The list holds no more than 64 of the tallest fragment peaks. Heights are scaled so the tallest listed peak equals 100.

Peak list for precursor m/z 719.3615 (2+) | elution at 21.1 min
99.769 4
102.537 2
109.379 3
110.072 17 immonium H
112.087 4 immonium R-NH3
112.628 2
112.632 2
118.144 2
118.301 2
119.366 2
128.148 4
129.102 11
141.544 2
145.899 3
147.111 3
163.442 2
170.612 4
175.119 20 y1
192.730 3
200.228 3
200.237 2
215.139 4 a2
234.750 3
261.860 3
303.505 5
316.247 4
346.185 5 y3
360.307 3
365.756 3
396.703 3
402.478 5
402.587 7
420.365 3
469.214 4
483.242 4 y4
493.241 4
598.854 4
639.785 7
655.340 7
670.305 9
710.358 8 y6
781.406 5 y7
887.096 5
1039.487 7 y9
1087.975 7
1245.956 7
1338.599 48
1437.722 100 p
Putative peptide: ELREEANLHGNR
Estimated confidence: very strong
Theoretical neutral mass: 1436.7120 Da; Explained intensity: 47%; Backbone bonds with an ion: 6 of 11; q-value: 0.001; Source protein: Tropomyosin, putative (G4M1N6); Location: 153-164; Species: Schistosoma mansoni; Observed mass: 1436.708 Da

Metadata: Derived from Schistosoma mansoni. Sample details: material: esophageal fragment; time: adult, 45 days after mouse infection. The sample was digested using trypsin.